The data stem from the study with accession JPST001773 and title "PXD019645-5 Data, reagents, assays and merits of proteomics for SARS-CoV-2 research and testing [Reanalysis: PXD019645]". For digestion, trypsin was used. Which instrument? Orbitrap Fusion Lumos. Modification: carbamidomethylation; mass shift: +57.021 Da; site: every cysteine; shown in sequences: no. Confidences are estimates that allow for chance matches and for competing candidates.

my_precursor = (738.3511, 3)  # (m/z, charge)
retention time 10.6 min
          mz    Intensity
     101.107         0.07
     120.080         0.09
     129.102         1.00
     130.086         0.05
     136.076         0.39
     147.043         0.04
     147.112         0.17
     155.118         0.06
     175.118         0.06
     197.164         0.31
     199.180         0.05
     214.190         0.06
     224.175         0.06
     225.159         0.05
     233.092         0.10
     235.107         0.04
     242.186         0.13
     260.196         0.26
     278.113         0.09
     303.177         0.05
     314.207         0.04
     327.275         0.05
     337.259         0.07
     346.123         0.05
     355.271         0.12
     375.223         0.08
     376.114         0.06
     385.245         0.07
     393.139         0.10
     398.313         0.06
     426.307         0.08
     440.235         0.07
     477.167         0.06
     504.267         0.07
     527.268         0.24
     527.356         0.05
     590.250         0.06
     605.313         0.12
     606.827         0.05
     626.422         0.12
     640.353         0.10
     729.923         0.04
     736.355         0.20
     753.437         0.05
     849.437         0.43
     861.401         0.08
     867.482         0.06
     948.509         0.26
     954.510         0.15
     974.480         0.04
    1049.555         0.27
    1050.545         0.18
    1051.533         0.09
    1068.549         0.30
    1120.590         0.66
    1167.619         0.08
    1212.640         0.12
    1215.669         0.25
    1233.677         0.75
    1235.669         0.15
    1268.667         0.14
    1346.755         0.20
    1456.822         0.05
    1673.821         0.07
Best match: YNDFGNSFTVNSNLISHQR
P(correct): 0.99
Mass error: +0.8 ppm
Backbone bonds with an ion: 14 of 18
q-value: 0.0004
Neutral mass: 2212.031 Da
Order not fixed by the main ion series: Y1-N2, G5-F8
Ions assigned: 120.080 [Imm-F], 136.076 [Imm-Y], 175.118 [y1], 278.113 [b2], 303.177 [y2], 314.207 [int. LIS], 376.114 [b3-NH3], 393.139 [b3], 440.235 [y3], 527.268 [y4], 640.353 [y5], 753.437 [y6], 867.482 [y7], 954.510 [y8], 1050.545 [y9-H2O], 1051.533 [y9-NH3], 1068.549 [y9], 1167.619 [y10], 1268.667 [y11], 1673.821 [y15]